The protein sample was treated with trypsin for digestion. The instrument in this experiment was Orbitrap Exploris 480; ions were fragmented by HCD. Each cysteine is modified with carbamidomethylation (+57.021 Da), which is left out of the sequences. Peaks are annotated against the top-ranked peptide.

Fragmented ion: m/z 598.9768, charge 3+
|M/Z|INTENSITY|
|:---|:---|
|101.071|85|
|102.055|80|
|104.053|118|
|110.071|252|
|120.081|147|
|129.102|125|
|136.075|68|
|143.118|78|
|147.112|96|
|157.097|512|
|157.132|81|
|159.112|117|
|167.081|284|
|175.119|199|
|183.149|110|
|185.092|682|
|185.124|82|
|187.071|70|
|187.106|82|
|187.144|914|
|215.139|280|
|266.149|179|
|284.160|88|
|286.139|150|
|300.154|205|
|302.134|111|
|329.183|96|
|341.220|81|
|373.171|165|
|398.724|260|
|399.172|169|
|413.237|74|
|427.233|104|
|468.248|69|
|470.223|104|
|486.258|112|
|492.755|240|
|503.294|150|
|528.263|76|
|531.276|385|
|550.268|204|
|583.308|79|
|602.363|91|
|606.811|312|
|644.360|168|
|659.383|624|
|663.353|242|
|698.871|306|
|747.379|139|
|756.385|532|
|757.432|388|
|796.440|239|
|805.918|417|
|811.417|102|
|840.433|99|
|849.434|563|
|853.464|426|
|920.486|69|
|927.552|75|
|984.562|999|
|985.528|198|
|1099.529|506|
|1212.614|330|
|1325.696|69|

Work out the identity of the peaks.
ion	m/z
y1 +R	175.12
y4 +NLT	503.29
y5 +V	602.36
y6 +G	659.38
y7 +H	796.44
y7 2+	398.72
y8 +G	853.46
y8 2+	427.23
y9 2+ +M	492.76
y10 +D	1099.53
y10 2+	550.27
y11 +L	1212.61
y11 2+	606.81
y12 +L	1325.70
y12 2+	663.35
y13 2+ +A	698.87
y14 2+ +D	756.39
y15 2+ +V	805.92
y16 2+ +S	849.43
b2 +PS	185.09
b3 +V	284.16
b5 +DA	470.22
b6 +L	583.31
b8 +LD	811.42
y14-H2O 2+	747.38
y16-H2O 2+	840.43
b2-H2O	167.08
b3-H2O	266.15
a2	157.10
SV-CO internal	159.11
DA internal	187.07
SV internal	187.11
LT-CO internal	187.14
LT internal	215.14
VDA internal	286.14
DAL internal	300.15
SVD internal	302.13
NLT internal	329.18
SVDA internal	373.17
DALL internal	413.24
M immonium	104.05
H immonium	110.07

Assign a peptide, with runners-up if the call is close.
PSVDALLDMGHGVNLTR (0.99)

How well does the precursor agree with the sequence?
The mass error is -0.5 ppm, as the calculated m/z is 598.9771.

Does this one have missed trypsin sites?
Zero.

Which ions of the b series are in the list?
b2, b3, b5, b6 and b8.

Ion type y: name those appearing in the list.
y1, y4, y5, y6, y7, y8, y9, y10, y11, y12, y13, y14, y15 and y16.